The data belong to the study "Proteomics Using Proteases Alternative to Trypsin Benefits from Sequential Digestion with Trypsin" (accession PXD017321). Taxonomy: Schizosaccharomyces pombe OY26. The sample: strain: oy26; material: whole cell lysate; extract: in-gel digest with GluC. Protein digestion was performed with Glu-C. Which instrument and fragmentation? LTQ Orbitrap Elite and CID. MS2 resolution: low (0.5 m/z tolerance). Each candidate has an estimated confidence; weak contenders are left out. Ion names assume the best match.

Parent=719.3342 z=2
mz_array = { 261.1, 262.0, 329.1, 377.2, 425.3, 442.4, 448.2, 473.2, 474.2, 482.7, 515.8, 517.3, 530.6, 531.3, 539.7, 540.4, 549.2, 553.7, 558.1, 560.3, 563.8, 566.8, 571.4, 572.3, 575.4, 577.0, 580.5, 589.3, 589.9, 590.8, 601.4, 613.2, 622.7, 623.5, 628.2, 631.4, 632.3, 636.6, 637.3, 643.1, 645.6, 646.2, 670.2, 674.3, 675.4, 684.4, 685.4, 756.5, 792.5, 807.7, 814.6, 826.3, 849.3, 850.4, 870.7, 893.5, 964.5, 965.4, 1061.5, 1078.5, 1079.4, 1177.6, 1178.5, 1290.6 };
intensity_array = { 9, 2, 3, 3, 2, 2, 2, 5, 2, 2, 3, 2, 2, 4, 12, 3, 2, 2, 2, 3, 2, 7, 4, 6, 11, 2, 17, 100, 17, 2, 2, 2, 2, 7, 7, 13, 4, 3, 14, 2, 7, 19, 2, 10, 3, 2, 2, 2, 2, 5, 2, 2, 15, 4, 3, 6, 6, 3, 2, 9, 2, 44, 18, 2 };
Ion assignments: 261.1 is y2 +IE, 589.3 is y5 +DNV, 473.2 is b5, 560.3 is b6 +S, 631.4 is b7 +A, 849.3 is b9 +AF, 964.5 is b10 +D, 1078.5 is b11 +N, 539.7 is b11++, 1177.6 is b12 +V, 1290.6 is b13 +I, 646.2 is b13++, 571.4 is y5-H2O, 572.3 is y5-NH3, 613.2 is b7-H2O, 580.5 is b12-H2O++, 674.3 is a8, 632.3 is b7 13C, 850.4 is b9 13C, 1079.4 is b11 13C, 1178.5 is b12 13C
Call: RGGSDSAAFDNVIE
Probability correct: 99%
PTMs: none
Molecular formula: C59H92N18O24
Theoretical neutral mass: 1436.6532 Da
Precursor error: +0.5 ppm
Matched intensity: 66%
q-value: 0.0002
Source protein: Glutamate synthase [NADH] (glt1, Q9C102)
Residues: 341-354
Precursor neutral mass: 1436.654 Da